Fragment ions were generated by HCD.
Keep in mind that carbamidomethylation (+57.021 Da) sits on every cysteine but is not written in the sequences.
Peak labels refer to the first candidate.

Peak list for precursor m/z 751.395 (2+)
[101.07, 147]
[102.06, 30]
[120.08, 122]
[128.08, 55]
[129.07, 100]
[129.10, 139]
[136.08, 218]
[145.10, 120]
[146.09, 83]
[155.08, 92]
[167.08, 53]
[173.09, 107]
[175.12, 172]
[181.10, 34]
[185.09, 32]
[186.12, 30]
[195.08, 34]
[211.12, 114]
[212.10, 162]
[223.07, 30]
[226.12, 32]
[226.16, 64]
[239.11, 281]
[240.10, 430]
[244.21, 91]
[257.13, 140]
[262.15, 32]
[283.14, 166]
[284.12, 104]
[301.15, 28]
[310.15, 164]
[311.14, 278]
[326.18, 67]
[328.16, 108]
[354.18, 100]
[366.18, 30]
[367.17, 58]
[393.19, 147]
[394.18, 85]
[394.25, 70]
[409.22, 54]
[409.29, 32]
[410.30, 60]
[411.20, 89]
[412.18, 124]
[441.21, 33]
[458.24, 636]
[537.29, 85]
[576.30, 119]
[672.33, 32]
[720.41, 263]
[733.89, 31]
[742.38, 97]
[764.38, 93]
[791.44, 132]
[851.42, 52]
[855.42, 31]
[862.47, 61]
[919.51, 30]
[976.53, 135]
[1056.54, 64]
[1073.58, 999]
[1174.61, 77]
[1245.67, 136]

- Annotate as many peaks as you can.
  {"175.12": "y1", "262.15": "y2", "409.22": "y3", "720.41": "y6", "791.44": "y7", "862.47": "y8", "919.51": "y9", "976.53": "y10", "1073.58": "y11", "537.29": "y11^2", "1174.61": "y12", "1245.67": "y13", "257.13": "b2", "328.16": "b3", "1056.54": "y11-NH3", "239.11": "b2-H2O", "240.10": "b2-NH3", "310.15": "b3-H2O", "311.14": "b3-NH3", "411.20": "b4-H2O", "412.18": "b4-NH3", "101.07": "a1", "742.38": "precursor-H2O^2", "129.07": "internal-GA", "145.10": "internal-AT-CO", "155.08": "internal-PG", "173.09": "internal-AT", "212.10": "internal-PGG", "283.14": "internal-PGGA", "301.15": "internal-QAT", "354.18": "internal-PGGAA", "120.08": "F immonium"}

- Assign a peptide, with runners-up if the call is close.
  QQATPGGAAPTIFSR
ID confidence: 0.99

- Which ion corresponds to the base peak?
  The peak at m/z 1073.58 comes from y11, that is, the last 11 residues (PGGAAPTIFSR), charge 1+.

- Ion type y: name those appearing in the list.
  y1, y2, y3, y6, y7, y8, y9, y10, y11, y12 and y13.

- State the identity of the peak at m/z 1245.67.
  mz=1245.67; ion=y13; description=the last 13 residues (ATPGGAAPTIFSR), charge 1+

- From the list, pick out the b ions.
  b2 and b3.